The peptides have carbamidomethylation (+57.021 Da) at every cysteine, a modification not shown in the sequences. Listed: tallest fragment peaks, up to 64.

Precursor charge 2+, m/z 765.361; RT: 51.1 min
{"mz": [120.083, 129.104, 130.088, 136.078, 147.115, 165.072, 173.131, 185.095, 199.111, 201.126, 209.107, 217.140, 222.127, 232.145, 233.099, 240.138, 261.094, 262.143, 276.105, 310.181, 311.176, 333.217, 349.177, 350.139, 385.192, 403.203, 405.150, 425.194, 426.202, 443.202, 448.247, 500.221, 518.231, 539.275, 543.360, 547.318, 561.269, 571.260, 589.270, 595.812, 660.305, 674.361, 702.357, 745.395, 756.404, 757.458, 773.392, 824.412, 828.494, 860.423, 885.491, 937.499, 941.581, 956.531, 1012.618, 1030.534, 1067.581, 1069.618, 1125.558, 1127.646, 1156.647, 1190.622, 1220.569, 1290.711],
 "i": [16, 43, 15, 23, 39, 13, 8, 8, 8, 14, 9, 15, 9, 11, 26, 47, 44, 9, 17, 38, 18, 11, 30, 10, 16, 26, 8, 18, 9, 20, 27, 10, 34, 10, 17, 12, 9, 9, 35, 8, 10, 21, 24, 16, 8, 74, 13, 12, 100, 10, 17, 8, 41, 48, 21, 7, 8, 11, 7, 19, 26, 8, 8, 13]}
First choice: M(ox)QEGMLSLM(ox)QMAK 65%; else M(ox)QEGMLSLMQM(ox)AK 25%
From protein: Acetyl-coenzyme A carboxylase carboxyl transferase subunit beta (accD, A0A291C1B9); Residues: 157-169; Taxon: Brochothrix thermosphacta
Identified fragments (first sequence):
147.12	y1 +K
824.41	y7
937.50	y8 +L
1125.56	y10 +GM
276.11	b2 +M(ox)Q
405.15	b3 +E
129.10	y1-H2O
130.09	y1-NH3
201.13	y2-NH3

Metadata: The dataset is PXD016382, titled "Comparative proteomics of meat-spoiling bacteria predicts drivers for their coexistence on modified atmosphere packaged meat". Conditions of this sample: material: bacterial cells; medium: meat simulation medium; time: exponential growth phase. The digestion used trypsin. The instrument in this experiment was Q Exactive HF-X; ions were fragmented by HCD.